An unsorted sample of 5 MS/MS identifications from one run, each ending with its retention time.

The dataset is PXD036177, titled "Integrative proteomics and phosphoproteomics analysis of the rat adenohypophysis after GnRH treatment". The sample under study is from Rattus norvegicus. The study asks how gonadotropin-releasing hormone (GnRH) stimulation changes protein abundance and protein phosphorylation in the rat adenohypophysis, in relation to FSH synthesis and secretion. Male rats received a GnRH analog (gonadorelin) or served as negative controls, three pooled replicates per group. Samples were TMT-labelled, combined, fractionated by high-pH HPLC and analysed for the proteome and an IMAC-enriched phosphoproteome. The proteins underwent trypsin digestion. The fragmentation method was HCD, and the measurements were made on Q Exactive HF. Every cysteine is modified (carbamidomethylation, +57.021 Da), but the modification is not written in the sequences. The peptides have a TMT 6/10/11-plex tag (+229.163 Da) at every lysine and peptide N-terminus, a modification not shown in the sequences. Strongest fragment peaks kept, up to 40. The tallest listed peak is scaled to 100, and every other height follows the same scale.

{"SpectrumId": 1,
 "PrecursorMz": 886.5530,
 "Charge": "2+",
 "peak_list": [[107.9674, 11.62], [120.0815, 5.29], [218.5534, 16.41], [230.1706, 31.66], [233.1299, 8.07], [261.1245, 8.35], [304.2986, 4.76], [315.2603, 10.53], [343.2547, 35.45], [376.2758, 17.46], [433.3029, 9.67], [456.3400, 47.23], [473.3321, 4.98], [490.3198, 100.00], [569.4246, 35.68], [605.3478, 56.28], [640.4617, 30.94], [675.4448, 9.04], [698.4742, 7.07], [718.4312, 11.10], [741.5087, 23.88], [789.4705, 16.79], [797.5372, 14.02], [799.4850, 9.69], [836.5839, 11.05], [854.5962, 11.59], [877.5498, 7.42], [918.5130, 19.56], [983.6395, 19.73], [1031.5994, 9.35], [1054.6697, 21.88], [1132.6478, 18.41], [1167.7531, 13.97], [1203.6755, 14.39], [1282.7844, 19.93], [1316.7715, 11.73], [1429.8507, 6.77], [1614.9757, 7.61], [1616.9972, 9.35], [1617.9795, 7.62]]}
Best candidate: LLLATIEAIN(deam)GGK
Certainty: confident, 99%
Other contenders: nothing close
Explained peaks:
230.1706 → tag ion
315.2603 → a1+
343.2547 → b1+
376.2758 → y1+
433.3029 → y2+
456.3400 → b2+
490.3198 → y3+
569.4246 → b3+
605.3478 → y4+
640.4617 → b4+
718.4312 → y5+
741.5087 → b5+
789.4705 → y6+
836.5839 → b6-H2O+
854.5962 → b6+
877.5498 → p-H2O++
918.5130 → y7+
983.6395 → b7+
1031.5994 → y8+
1054.6697 → b8+
1132.6478 → y9+
1167.7531 → b9+
1203.6755 → y10+
1282.7844 → b10+
1316.7715 → y11+
1429.8507 → y12+
Retention time: 52.7 min

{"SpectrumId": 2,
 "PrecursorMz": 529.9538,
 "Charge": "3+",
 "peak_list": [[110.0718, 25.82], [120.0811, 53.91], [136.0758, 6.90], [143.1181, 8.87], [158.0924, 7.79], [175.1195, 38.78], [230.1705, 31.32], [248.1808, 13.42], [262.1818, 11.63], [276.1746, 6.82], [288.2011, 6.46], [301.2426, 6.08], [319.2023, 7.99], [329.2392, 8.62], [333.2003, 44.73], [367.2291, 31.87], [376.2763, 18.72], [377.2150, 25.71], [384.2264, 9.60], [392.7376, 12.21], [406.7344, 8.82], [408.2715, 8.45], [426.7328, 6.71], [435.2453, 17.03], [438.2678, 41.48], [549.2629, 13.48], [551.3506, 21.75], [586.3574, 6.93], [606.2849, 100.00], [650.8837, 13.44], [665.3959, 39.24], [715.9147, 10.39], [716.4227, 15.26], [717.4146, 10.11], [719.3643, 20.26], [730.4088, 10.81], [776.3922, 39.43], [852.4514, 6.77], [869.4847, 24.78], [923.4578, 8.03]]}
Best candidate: HALNFGIGGDTTR
Certainty: confident, 99%
Other contenders: nothing close
Explained peaks:
110.0718 → imm H
120.0811 → imm F
158.0924 → y1-NH3+
175.1195 → y1+
230.1705 → tag ion
333.2003 → b4++
367.2291 → b1+
377.2150 → y3+
406.7344 → b5++
426.7328 → b6-NH3++
435.2453 → b6++
438.2678 → b2+
549.2629 → y5+
551.3506 → b3+
606.2849 → y6+
665.3959 → b4+
719.3643 → y7+
776.3922 → y8+
852.4514 → b6-NH3+
869.4847 → b6+
923.4578 → y9+
Retention time: 30.7 min

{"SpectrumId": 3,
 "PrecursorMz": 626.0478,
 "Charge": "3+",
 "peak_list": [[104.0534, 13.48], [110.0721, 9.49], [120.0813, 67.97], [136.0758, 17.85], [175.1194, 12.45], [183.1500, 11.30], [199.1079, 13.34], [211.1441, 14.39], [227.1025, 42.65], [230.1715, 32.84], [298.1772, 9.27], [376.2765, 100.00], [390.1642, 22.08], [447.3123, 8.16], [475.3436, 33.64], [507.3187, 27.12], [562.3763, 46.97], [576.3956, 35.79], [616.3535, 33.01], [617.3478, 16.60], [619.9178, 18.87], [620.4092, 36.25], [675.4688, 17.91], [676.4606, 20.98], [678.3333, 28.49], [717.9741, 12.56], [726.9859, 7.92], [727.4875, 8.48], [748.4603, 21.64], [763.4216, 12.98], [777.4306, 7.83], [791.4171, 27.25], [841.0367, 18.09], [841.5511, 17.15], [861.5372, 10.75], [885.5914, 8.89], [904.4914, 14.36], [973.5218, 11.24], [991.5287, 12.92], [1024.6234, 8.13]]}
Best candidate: FGQ(deam)DIISPLLSVK
Certainty: probable, 95%
Other contenders: nothing close
Explained peaks:
120.0813 → imm F
183.1500 → int. PL-CO
211.1441 → int. PL
230.1715 → tag ion
298.1772 → int. ISP
376.2765 → y1+
475.3436 → y2+
562.3763 → y3+
675.4688 → y4+
678.3333 → b4+
763.4216 → a5+
791.4171 → b5+
885.5914 → y6+
904.4914 → b6+
973.5218 → b7-H2O+
991.5287 → b7+
Retention time: 53.3 min

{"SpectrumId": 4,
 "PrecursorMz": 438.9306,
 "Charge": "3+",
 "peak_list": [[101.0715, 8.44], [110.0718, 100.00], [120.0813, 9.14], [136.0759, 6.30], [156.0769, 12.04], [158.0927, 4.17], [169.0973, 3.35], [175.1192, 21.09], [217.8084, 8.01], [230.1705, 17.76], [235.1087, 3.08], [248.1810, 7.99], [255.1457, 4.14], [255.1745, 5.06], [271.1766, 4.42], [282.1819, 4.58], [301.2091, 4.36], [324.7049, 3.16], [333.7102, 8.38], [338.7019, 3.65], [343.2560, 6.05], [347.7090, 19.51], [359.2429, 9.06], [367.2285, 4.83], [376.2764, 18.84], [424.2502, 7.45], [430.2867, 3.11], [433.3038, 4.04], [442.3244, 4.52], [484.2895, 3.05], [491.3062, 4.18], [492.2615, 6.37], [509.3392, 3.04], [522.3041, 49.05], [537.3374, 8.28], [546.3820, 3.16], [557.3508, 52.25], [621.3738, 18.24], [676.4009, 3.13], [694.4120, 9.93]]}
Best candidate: LVDHVYAIR
Certainty: confident, 99%
Other contenders: nothing close
Explained peaks:
110.0718 → imm H
136.0759 → imm Y
158.0927 → y1-NH3+
175.1192 → y1+
230.1705 → tag ion
235.1087 → int. YA
271.1766 → y2-NH3+
338.7019 → b4-H2O++
343.2560 → b1+
347.7090 → b4++
359.2429 → y3+
442.3244 → b2+
522.3041 → y4+
557.3508 → b3+
621.3738 → y5+
676.4009 → b4-H2O+
694.4120 → b4+
Retention time: 32.0 min

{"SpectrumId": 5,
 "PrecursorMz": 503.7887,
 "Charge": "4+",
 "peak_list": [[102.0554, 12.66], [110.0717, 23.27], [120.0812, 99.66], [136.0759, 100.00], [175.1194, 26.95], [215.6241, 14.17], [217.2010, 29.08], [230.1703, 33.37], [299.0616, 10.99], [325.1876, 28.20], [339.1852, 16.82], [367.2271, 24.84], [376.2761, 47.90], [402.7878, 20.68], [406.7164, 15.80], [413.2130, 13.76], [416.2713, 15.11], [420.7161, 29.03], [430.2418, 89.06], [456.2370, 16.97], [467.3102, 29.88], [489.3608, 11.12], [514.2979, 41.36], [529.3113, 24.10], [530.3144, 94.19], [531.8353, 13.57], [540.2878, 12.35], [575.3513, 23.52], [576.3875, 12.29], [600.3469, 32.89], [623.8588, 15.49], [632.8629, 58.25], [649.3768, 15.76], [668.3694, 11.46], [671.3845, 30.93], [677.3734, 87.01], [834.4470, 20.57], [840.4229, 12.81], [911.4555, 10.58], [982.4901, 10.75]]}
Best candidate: SVNFADSEEAKK
Certainty: confident, 99%
Other contenders: nothing close
Explained peaks:
102.0554 → imm E
120.0812 → imm F
230.1703 → tag ion
376.2761 → y1+
402.7878 → y3++
416.2713 → b2+
467.3102 → y4++
530.3144 → b3+
531.8353 → y5++
575.3513 → y6++
623.8588 → y7-H2O++
632.8629 → y7++
668.3694 → y8++
671.3845 → p+++
677.3734 → b4+
Retention time: 29.3 min